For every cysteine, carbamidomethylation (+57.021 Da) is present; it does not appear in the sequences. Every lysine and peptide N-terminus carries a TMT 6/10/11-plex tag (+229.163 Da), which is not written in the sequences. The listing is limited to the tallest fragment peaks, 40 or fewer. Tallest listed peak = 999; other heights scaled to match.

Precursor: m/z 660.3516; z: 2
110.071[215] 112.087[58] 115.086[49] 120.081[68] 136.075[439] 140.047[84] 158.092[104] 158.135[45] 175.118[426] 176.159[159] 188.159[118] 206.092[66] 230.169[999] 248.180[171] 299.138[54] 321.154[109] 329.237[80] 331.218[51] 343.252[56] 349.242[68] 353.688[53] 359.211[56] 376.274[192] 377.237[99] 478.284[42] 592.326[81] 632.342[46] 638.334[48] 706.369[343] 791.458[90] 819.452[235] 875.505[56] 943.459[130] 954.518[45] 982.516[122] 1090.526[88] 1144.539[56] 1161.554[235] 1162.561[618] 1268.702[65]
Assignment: FTNNLYYR (confidence 0.99)
Modified residues: only the fixed ones
Chemical formula: C59[13C]4H91N14[15N]O16
Share of listed intensity explained: 57%
Cleavages seen: 7 of 7
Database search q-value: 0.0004
Protein: Tudor domain-containing protein (NEMVEDRAFT_v1g248415, A7T0X8)
Species: Nematostella vectensis
Neutral mass: 1318.689 Da
Residues the ladder does not order: none
Fragment annotation: {"y1 +R": 175.118, "y7": 943.459, "b1 +F": 377.237, "b2 +T": 478.284, "b3 +N": 592.326, "b4 +N": 706.369, "b5 +L": 819.452, "b6 +Y": 982.516, "y1-NH3": 158.092, "y2-NH3": 321.154, "a1": 349.242, "a5": 791.458, "a6": 954.518, "imm. R-NH3": 112.087, "imm. F": 120.081, "imm. Y": 136.075, "whole tag": 230.169}

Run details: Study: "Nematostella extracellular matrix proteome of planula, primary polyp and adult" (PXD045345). The specimen is from Nematostella vectensis. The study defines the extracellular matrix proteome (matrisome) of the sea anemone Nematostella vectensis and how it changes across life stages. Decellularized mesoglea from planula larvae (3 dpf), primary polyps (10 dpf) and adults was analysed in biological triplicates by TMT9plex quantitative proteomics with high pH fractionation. Digestion enzyme: trypsin. Instrument | Q Exactive.